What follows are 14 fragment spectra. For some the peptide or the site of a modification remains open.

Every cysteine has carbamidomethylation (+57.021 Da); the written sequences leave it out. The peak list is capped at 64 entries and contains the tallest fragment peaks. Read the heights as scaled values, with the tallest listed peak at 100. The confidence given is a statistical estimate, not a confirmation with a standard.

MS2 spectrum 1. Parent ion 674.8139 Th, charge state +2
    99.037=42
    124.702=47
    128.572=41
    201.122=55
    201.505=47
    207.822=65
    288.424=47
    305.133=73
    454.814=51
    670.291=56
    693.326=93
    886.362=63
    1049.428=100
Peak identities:
670.29 → y5
886.36 → y7
1049.43 → y8
201.12 → b2
305.13 → y2-NH3
Best hit: LSVYESGYQM(ox)R - probable, 90%
Modifications: oxidation on M10
Precursor neutral mass: 1347.613 Da
Order not fixed by the main ion series: L1-S2, E5-S6, G7-R11

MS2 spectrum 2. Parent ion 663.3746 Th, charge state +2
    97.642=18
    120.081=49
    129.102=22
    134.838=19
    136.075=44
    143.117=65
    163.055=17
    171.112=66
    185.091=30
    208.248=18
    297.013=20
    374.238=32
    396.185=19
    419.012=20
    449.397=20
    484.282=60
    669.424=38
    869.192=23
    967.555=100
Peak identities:
374.24 → y3
669.42 → y6
967.56 → y9
484.28 → y9 2+
171.11 → b2
129.10 → y1-H2O
143.12 → a2
185.09 → int. SP
396.19 → int. PSNP
Best hit: GITSPSNPVVNLK - probable, 90%
Modifications: none
Precursor neutral mass: 1324.735 Da
Order not fixed by the main ion series: G1-I2, T3-S4, P5-N7, P8-V10, N11-K13

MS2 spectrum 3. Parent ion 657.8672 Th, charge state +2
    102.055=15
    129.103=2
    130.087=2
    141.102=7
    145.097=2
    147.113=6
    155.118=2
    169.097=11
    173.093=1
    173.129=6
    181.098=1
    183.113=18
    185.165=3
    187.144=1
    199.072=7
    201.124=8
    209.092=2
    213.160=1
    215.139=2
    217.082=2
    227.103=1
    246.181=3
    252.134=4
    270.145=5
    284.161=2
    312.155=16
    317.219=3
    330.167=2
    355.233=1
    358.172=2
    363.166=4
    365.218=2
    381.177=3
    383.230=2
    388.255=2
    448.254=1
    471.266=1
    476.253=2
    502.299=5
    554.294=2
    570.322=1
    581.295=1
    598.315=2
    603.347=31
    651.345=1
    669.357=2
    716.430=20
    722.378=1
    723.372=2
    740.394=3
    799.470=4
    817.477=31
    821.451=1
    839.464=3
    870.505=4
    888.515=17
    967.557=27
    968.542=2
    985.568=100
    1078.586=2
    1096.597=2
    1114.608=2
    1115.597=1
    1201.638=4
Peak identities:
147.11 → y1
246.18 → y2
317.22 → y3
817.48 → y9
888.52 → y10
985.57 → y11
1201.64 → y13
215.14 → b2
330.17 → b3
129.10 → y1-H2O
130.09 → y1-NH3
799.47 → y9-H2O
870.51 → y10-H2O
967.56 → y11-H2O
968.54 → y11-NH3
312.16 → b3-H2O
187.14 → a2
141.10 → int. PA-CO
169.10 → int. PA
199.07 → int. TD-H2O
217.08 → int. TD
355.23 → int. ALAV
Best hit: ITDPAASASALAVK - likely, 75%
Precursor neutral mass: 1313.720 Da

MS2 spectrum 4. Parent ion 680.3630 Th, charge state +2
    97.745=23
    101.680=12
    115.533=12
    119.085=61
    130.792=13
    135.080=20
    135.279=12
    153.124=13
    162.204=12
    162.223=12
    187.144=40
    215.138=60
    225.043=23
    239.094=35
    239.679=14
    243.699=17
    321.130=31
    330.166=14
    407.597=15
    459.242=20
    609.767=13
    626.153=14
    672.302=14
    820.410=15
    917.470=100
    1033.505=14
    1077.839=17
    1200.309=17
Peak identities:
820.41 → y8
917.47 → y9
459.24 → y9 2+
215.14 → b2
187.14 → a2
330.17 → int. TID
Best hit: ITIDPSGLMADVK - probable, 90%
Modifications: none
Precursor neutral mass: 1358.711 Da
Order not fixed by the main ion series: I1-T2, I3-D4, S6-K13

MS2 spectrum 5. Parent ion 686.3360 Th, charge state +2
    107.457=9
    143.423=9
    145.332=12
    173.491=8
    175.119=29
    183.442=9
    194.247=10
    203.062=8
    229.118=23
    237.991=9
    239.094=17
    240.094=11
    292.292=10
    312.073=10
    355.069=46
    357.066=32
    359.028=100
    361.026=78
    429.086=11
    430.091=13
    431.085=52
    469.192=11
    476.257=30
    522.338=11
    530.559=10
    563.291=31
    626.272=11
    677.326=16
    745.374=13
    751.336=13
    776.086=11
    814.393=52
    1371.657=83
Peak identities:
175.12 → y1
476.26 → y4
563.29 → y5
814.39 → y7
229.12 → b2
677.33 → parent-H2O 2+
1371.66 → parent
Best hit: LDETVNHSPGFR - probable, 90%
Modifications: none
Precursor neutral mass: 1370.657 Da
Order not fixed by the main ion series: L1-D2, E3-V5, N6-H7, P9-F11

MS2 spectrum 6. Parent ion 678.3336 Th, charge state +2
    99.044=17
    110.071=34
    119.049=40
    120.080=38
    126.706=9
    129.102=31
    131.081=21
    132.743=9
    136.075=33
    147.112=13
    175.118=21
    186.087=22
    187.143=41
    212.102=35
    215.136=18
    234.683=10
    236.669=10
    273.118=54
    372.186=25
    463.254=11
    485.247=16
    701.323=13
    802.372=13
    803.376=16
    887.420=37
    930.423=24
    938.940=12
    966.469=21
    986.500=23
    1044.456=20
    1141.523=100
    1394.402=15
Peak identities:
175.12 → y1
485.25 → y3
701.32 → y5
802.37 → y6
930.42 → y7
1044.46 → y8
1141.52 → y9
215.14 → b2
187.14 → a2
212.10 → int. PN
120.08 → imm(F)
136.08 → imm(Y)
Best hit: LTPNQTTDYFR - confident, 99%
Modifications: none
Precursor neutral mass: 1354.653 Da
Order not fixed by the main ion series: L1-T2, T7-D8, Y9-F10

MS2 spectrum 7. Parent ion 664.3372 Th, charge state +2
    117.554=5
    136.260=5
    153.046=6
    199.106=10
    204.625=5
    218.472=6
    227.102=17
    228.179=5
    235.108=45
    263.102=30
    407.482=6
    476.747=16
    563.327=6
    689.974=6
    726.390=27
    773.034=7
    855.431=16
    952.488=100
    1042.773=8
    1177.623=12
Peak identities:
563.33 → y5
726.39 → y6
855.43 → y7
952.49 → y8
476.75 → y8 2+
263.10 → b2
235.11 → a2
199.11 → int. PE-CO
227.10 → int. PE
Best hit: DFLPEYAFIGR - confident, 99%
Modifications: none
Precursor neutral mass: 1326.660 Da
Order not fixed by the main ion series: D1-F2, A7-R11

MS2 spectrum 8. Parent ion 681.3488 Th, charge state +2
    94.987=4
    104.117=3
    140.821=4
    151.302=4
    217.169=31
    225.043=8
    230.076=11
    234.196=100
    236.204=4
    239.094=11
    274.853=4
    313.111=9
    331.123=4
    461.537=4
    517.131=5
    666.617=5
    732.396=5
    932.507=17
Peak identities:
732.40 → y7
932.51 → y9
230.08 → b2
331.12 → b3
313.11 → b3-H2O
Best hit: NDTVTVQEVATGK - probable, 90%
Modifications: none
Precursor neutral mass: 1360.683 Da
Order not fixed by the main ion series: N1-D2, T5-V6, Q7-K13

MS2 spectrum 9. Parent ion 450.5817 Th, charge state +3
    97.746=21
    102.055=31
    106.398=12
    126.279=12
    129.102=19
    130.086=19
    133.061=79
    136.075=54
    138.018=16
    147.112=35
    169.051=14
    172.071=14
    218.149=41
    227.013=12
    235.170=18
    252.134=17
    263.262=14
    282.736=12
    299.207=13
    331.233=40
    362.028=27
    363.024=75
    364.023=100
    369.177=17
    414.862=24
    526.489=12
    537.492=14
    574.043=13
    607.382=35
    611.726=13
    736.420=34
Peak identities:
147.11 → y1
218.15 → y2
331.23 → y3
607.38 → y5
736.42 → y6
172.07 → b2
129.10 → y1-H2O
130.09 → y1-NH3
102.06 → imm(E)
136.08 → imm(Y)
Best hit: GNTELVEYLIAK - confident, 99%
Modifications: none
Precursor neutral mass: 1348.723 Da
Order not fixed by the main ion series: G1-N2, T3-V6, Y8-L9

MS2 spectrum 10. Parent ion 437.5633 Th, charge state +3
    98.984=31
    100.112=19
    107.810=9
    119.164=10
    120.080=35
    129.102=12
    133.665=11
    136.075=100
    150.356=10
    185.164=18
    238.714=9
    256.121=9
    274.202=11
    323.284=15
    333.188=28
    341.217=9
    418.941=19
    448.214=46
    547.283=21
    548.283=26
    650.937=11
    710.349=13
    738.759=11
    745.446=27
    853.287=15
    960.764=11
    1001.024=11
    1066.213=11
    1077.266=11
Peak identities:
333.19 → y3
448.21 → y4
547.28 → y5
710.35 → y6
341.22 → b4
185.16 → a2
136.08 → imm(Y)
Best hit: VIGAYPYVDASR - probable, 90%
Modifications: none
Precursor neutral mass: 1309.668 Da
Order not fixed by the main ion series: V1-A4, Y5-P6, A10-R12

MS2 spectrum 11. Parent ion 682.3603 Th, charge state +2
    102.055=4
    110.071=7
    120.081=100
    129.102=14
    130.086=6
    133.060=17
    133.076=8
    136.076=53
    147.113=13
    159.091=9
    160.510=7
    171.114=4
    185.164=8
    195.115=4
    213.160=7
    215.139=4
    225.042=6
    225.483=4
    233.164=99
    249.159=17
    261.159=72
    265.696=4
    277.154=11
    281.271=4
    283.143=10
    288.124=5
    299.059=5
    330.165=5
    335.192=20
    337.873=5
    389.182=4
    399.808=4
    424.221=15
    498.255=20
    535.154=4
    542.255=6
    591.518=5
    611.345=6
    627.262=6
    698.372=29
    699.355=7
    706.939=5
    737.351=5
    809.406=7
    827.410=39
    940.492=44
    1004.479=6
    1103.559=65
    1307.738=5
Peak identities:
147.11 → y1
335.19 → y3
498.26 → y4
611.35 → y5
698.37 → y6
827.41 → y7
940.49 → y8
1103.56 → y9
261.16 → b2
424.22 → b3
129.10 → y1-H2O
130.09 → y1-NH3
809.41 → y7-H2O
233.16 → a2
249.16 → int. YL-CO
277.15 → int. YL
330.17 → int. LES
102.06 → imm(E)
120.08 → imm(F)
136.08 → imm(Y)
Best hit: LFYLESLYSTK - confident, 99%
Modifications: none
Precursor neutral mass: 1362.706 Da
Order not fixed by the main ion series: L1-F2, S9-T10

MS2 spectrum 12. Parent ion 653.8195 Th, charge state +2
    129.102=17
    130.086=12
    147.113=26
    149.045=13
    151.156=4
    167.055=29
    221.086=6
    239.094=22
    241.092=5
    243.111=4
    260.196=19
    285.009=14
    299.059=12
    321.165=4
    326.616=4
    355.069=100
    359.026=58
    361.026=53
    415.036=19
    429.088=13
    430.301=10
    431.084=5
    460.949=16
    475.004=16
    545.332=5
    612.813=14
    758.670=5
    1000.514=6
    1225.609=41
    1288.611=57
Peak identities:
147.11 → y1
260.20 → y2
430.30 → y4
545.33 → y5
243.11 → b2
129.10 → y1-H2O
130.09 → y1-NH3
Best hit: QNDEKM(ox)DAVLK - probable, 90%
Modifications: oxidation on M6
Precursor neutral mass: 1305.624 Da
Order not fixed by the main ion series: Q1-N2, D3-M6, A8-V9

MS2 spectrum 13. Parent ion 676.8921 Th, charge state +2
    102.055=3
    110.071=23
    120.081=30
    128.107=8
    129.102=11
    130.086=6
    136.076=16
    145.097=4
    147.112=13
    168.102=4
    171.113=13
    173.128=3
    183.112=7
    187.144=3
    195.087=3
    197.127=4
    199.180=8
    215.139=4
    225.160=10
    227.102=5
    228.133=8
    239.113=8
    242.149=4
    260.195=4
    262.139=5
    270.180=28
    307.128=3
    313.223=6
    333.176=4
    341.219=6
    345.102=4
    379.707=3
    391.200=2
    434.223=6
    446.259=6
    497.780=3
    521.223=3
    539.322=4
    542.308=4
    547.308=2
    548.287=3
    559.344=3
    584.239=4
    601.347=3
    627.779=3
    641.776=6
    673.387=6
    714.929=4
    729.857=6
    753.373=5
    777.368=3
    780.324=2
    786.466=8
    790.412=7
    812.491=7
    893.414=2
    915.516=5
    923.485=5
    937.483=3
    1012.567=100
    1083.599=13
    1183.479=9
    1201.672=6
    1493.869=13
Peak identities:
147.11 → y1
260.20 → y2
446.26 → y4
559.34 → y5
673.39 → y6
786.47 → y7
915.52 → y8
1012.57 → y9
1083.60 → y10
542.31 → y10 2+
171.11 → b2
270.18 → b3
341.22 → b4
129.10 → y1-H2O
130.09 → y1-NH3
497.78 → y9-H2O 2+
313.22 → a4
227.10 → int. PE
228.13 → int. IN
102.06 → imm(E)
Best hit: IGVAPEINLGELK - confident, 99%
Modifications: none
Precursor neutral mass: 1351.770 Da
Order not fixed by the main ion series: I1-G2, G10-E11

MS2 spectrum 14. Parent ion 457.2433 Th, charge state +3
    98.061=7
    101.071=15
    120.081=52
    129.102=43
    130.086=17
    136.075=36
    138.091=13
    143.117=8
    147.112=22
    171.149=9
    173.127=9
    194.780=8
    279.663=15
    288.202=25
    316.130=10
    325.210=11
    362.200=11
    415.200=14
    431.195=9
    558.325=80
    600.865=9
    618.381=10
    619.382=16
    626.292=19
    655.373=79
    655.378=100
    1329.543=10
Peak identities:
147.11 → y1
362.20 → y4
558.33 → y6
279.66 → y6 2+
655.38 → y7
316.13 → b3
415.20 → b4
129.10 → y1-H2O
130.09 → y1-NH3
626.29 → b7-H2O
Best hit: M(ox)PAVGATAPPVGSAK - probable, 90%
Modifications: oxidation on M1
Precursor neutral mass: 1368.708 Da
Order not fixed by the main ion series: M1-A3, G5-A8, P10-V11, G12-A14

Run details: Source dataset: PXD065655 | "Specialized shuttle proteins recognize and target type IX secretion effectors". This sample is of Flavobacterium johnsoniae origin. The protease here was trypsin. These spectra were measured on Q Exactive Plus. Where isotope peaks gave a fragment's charge, it was converted to its singly charged m/z.